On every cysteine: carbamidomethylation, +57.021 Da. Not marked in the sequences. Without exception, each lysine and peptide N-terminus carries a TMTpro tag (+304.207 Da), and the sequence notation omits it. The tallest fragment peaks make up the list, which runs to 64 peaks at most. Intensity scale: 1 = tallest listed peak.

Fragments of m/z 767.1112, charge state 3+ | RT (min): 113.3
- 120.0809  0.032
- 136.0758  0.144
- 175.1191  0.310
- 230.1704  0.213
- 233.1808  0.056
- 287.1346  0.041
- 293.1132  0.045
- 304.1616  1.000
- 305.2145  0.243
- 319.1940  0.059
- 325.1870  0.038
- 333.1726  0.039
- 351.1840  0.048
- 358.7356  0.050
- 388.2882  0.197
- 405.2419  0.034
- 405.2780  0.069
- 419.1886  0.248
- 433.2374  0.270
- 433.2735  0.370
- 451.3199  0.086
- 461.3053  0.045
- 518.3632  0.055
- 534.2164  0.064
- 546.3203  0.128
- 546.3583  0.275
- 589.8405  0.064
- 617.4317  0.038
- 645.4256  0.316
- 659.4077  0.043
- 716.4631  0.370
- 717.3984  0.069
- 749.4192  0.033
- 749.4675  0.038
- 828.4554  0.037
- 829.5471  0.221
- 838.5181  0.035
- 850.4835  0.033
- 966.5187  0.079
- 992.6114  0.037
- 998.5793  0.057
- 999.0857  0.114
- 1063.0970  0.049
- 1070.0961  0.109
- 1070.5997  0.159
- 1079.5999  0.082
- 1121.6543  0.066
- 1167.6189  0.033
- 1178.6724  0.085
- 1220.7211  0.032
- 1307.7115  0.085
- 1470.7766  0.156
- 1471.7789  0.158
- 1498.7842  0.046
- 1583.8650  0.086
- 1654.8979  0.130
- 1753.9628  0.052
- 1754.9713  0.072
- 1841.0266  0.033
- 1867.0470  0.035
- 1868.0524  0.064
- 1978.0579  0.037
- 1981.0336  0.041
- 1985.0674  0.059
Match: QLVAIYEVLKDDER (prob. 99%)
Mods: only the fixed ones; Molecular formula: C91[13C]14H173N21[15N]4O31; Precursor error: +1.6 ppm; Explained intensity: 72%; Bonds covered: 13 of 13; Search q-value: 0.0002; Source protein: DnaJ homolog subfamily C member 1 (DNAJC1, Q96KC8); Organism: Homo sapiens; Order not shown by the fragments: none
Peaks accounted for:
175.1191 y1
304.1616 y2
419.1886 y3
534.2164 y4
966.5187 y5
1079.5999 y6
1178.6724 y7
589.8405 y7^2
1307.7115 y8
1470.7766 y9
1583.8650 y10
1654.8979 y11
1753.9628 y12
1867.0470 y13
433.2735 b1
546.3583 b2
645.4256 b3
716.4631 b4
829.5471 b5
992.6114 b6
1121.6543 b7
1220.7211 b8
998.5793 b12^2
1063.0970 b13^2
287.1346 y2-NH3
405.2780 a1
518.3632 a2
617.4317 a3
293.1132 int(YE)
136.0758 immonium Y
305.2145 cleaved tag
999.0857 b12^2 isotope
1471.7789 y9 isotope
1754.9713 y12 isotope
1868.0524 y13 isotope

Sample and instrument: Recorded for this sample: organism: Homo sapiens; influenza A virus; strain: A549; material: cells; fraction: F14. Enzyme used for proteolysis: trypsin. How were the ions fragmented? By HCD.